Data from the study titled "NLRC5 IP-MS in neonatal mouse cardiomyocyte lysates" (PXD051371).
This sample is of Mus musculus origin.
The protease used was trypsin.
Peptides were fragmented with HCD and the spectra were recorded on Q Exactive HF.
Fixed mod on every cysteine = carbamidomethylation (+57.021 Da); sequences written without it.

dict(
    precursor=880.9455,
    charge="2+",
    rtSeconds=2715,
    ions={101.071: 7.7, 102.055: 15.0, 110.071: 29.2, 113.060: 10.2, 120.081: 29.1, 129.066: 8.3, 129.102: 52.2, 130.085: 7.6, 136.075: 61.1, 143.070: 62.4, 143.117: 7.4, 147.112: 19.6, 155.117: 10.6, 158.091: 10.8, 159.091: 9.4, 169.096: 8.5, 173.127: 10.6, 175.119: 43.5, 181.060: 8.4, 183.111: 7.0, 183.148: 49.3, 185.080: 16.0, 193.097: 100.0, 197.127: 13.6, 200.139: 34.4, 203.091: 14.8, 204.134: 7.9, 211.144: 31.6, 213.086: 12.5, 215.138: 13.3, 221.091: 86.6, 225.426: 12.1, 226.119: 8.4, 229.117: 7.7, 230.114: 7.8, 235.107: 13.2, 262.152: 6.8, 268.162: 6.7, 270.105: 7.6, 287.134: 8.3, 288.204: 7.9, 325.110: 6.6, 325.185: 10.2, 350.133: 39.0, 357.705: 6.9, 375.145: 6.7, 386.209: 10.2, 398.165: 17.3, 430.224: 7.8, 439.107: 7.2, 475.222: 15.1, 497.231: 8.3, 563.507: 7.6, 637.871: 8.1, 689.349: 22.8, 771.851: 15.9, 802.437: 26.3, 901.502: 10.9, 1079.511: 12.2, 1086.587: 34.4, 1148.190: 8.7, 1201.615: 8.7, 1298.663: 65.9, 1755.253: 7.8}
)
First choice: GYELPDGQVITIGNER, probability 99%
Formula: C76H121N21O27
Intensity explained: 57%
Bond coverage: 10 of 15
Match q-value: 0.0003
Measured neutral mass: 1759.876 Da
Marked peaks: y1 +R 175.119, y4 +GNE 475.222, y6 +TI 689.349, y7 +I 802.437, y8 +V 901.502, y10 +GQ 1086.587, y11 +D 1201.615, y12 +P 1298.663, b2 +GY 221.091, b3 +E 350.133, y1-NH3 158.091, y2-NH3 287.134, a2 193.097, LP-CO internal 183.148, IT-H2O internal 197.127, LP internal 211.144, PD internal 213.086, IT internal 215.138, PDG internal 270.105, PDGQ internal 398.165, PDGQV internal 497.231, Imm-Q 101.071, Imm-E 102.055, Imm-Y 136.075